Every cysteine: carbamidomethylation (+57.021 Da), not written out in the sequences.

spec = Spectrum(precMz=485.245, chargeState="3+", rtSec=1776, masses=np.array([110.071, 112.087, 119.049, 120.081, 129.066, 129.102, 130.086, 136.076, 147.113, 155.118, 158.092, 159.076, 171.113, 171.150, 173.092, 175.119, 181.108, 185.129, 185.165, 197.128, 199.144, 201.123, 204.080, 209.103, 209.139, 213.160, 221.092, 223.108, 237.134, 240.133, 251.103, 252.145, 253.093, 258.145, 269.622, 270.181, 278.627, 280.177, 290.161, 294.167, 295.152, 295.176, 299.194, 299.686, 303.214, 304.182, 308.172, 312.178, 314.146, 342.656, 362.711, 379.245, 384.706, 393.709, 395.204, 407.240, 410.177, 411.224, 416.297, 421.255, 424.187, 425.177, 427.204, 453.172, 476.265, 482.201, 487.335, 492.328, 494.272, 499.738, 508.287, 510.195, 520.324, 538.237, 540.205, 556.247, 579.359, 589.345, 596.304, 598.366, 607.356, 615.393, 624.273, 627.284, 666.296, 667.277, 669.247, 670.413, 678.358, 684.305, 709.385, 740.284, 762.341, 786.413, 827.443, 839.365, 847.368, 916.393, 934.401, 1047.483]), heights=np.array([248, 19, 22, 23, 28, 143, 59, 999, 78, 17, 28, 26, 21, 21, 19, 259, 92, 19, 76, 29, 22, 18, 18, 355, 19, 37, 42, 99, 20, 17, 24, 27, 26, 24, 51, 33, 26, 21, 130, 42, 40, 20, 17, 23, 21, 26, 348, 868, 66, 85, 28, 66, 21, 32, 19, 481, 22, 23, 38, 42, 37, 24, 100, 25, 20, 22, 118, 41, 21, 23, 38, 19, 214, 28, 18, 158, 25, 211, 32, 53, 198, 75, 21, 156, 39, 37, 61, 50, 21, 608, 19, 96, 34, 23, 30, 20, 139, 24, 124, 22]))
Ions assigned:
mz,ion
175.119,y1
312.178,y2
427.204,y3
556.247,y4
278.627,y4(2+)
627.284,y5
314.146,y5(2+)
684.305,y6
342.656,y6(2+)
847.368,y7
424.187,y7(2+)
934.401,y8
1047.483,y9
209.103,b2
308.172,b3
407.240,b4
520.324,b5
607.356,b6
304.182,b6(2+)
827.443,b8
158.092,y1-NH3
294.167,y2-H2O
295.152,y2-NH3
410.177,y3-NH3
538.237,y4-H2O
269.622,y4-H2O(2+)
666.296,y6-H2O
667.277,y6-NH3
916.393,y8-H2O
290.161,b3-H2O
589.345,b6-H2O
295.176,b6-H2O(2+)
181.108,a2
280.177,a3
379.245,a4
492.328,a5
579.359,a6
129.066,int GA
171.113,int AV
171.150,int VV-CO
185.165,int VL-CO
199.144,int VV
201.123,int LS
213.160,int VL
221.092,int YG
223.108,int SY-CO
251.103,int SY
253.093,int DH
270.181,int AVV
453.172,int AEDH
110.071,immonium H
112.087,immonium R-NH3
136.076,immonium Y
Proposed peptide: HAVVLSYGAEDHR - near certain, 99%
PTMs: none; Protein: NADPH:adrenodoxin oxidoreductase, mitochondrial (FDXR, P22570); Location: 127-139; Protein's organism: Homo sapiens; Order not fixed by the main ion series: H1-A2

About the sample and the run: The sample analysed here came from Homo sapiens. Fragmentation mode: HCD.